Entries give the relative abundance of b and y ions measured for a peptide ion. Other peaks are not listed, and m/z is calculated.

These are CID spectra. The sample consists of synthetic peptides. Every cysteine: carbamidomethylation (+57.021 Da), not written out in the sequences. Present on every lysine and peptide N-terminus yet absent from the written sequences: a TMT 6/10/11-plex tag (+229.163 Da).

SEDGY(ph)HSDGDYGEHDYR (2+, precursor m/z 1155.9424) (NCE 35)
{338.182, 19} = y2;
{446.245, 6} = b2;
{453.209, 2} = y3;
{561.272, 57} = b3;
{590.268, 12} = y4;
{719.311, 2} = y5;
{776.332, 10} = y6;
{861.323, 9} = b5;
{875.810, 1} = y14++;
{939.396, 100} = y7;
{987.355, 3} = b15++;
{998.382, 13} = b6;
{1054.422, 1} = y8;
{1068.886, 6} = b16++;
{1111.444, 99} = y9;
{1200.441, 59} = b8;
{1226.471, 4} = y10;
{1257.462, 3} = b9;
{1313.503, 7} = y11;
{1372.489, 40} = b10;
{1450.562, 8} = y12;
{1535.552, 2} = b11;
{1592.574, 2} = b12;
{1721.617, 8} = b13;
{1750.613, 36} = y14;
{1858.676, 4} = b14;
{1865.640, 2} = y15;
{1973.702, 28} = b15

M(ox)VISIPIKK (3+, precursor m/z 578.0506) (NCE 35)
{188.642, 1} = y1++;
{367.270, 8} = y2++;
{376.276, 12} = y1;
{377.206, 13} = b1;
{423.812, 2} = y3++;
{472.339, 100} = y4++;
{476.274, 6} = b2;
{528.881, 10} = y5++;
{589.358, 4} = b3;
{628.939, 32} = y7++;
{676.390, 7} = b4;
{678.473, 49} = y8++;
{733.534, 5} = y2;
{789.474, 52} = b5;
{846.618, 2} = y3;
{943.670, 19} = y4;
{999.611, 2} = b7;
{1143.786, 1} = y6

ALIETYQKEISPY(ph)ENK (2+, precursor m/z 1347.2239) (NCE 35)
{376.276, 4} = y1;
{414.291, 8} = b2;
{490.319, 14} = y2;
{527.375, 19} = b3;
{619.361, 8} = y3;
{644.805, 1} = y8++;
{656.418, 19} = b4;
{757.466, 13} = b5;
{767.948, 3} = b9++;
{823.434, 3} = y9++;
{824.490, 5} = b10++;
{862.391, 17} = y4;
{868.006, 4} = b11++;
{887.463, 1} = y10++;
{920.529, 16} = b6;
{959.444, 98} = y5;
{968.995, 9} = y11++;
{1019.519, 25} = y12++;
{1038.047, 12} = b13++;
{1046.476, 100} = y6;
{1048.588, 40} = b7;
{1084.040, 8} = y13++;
{1102.568, 10} = b14++;
{1140.582, 4} = y14++;
{1159.560, 40} = y7;
{1197.124, 20} = y15++;
{1288.602, 8} = y8;
{1405.846, 38} = b8;
{1534.888, 52} = b9;
{1645.860, 14} = y9;
{1647.972, 92} = b10;
{1735.004, 73} = b11;
{1773.919, 1} = y10;
{1832.057, 2} = b12;
{1936.982, 5} = y11

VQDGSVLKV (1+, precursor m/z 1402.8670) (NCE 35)
{457.297, 3} = b2;
{475.344, 8} = y2;
{572.324, 28} = b3;
{588.428, 13} = y3;
{629.346, 2} = b4;
{687.497, 5} = y4;
{716.378, 13} = b5;
{774.529, 2} = y5;
{815.446, 21} = b6;
{831.550, 75} = y6;
{928.530, 29} = b7;
{946.577, 10} = y7;
{1074.636, 18} = y8;
{1285.788, 100} = b8

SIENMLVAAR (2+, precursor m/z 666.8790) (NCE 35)
{246.156, 9} = y2;
{317.193, 91} = y3;
{416.262, 20} = y4;
{430.286, 39} = b2;
{529.346, 27} = y5;
{559.329, 98} = b3;
{660.386, 18} = y6;
{673.372, 70} = b4;
{774.429, 70} = y7;
{804.412, 100} = b5;
{903.472, 45} = y8;
{917.496, 75} = b6;
{1016.556, 70} = y9;
{1087.602, 30} = b8;
{1158.639, 23} = b9

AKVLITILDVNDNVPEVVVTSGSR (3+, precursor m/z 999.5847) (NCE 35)
{329.736, 2} = b2++;
{379.270, 3} = b3++;
{406.204, 1} = y4;
{435.812, 4} = b4++;
{467.254, 1} = y9++;
{492.355, 3} = b5++;
{507.252, 9} = y5;
{515.780, 2} = y10++;
{542.878, 8} = b6++;
{565.314, 2} = y11++;
{599.420, 10} = b7++;
{606.321, 10} = y6;
{622.336, 1} = y12++;
{655.962, 15} = b8++;
{658.465, 3} = b2;
{679.849, 1} = y13++;
{705.389, 8} = y7;
{713.476, 43} = b9++;
{736.871, 2} = y14++;
{757.534, 2} = b3;
{763.010, 31} = b10++;
{786.405, 3} = y15++;
{804.457, 5} = y8;
{820.032, 15} = b11++;
{843.918, 3} = y16++;
{870.618, 10} = b4;
{877.545, 19} = b12++;
{900.460, 3} = y17++;
{933.500, 6} = y9;
{934.567, 37} = b13++;
{983.702, 11} = b5;
{984.101, 89} = b14++;
{1007.526, 1} = y19++;
{1030.553, 100} = y10;
{1032.627, 7} = b15++;
{1064.068, 7} = y20++;
{1084.749, 4} = b6;
{1097.148, 10} = b16++;
{1129.621, 7} = y11;
{1146.683, 10} = b17++;
{1170.145, 2} = y22++;
{1196.217, 24} = b18++;
{1197.833, 4} = b7;
{1243.664, 9} = y12;
{1245.751, 17} = b19++;
{1296.275, 9} = b20++;
{1310.918, 6} = b8;
{1339.791, 3} = b21++;
{1348.773, 2} = y23++;
{1358.691, 6} = y13;
{1368.302, 2} = b22++;
{1411.818, 6} = b23++;
{1425.944, 4} = b9;
{1472.734, 14} = y14;
{1525.013, 4} = b10;
{1571.802, 3} = y15;
{1686.829, 4} = y16;
{1799.913, 3} = y17;
{1967.194, 2} = b14

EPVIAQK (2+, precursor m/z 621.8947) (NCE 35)
{344.731, 1} = y4++;
{359.213, 51} = b1;
{376.276, 13} = y1;
{442.792, 6} = y6++;
{456.266, 3} = b2;
{504.334, 12} = y2;
{555.334, 12} = b3;
{575.371, 27} = y3;
{668.418, 14} = b4;
{688.456, 15} = y4;
{739.455, 9} = b5;
{787.524, 3} = y5;
{867.514, 7} = b6;
{884.577, 100} = y6

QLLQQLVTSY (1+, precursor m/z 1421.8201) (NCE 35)
{471.313, 16} = b2;
{584.397, 29} = b3;
{712.456, 39} = b4;
{840.514, 77} = b5;
{953.598, 90} = b6;
{1052.667, 100} = b7;
{1153.714, 35} = b8;
{1240.746, 13} = b9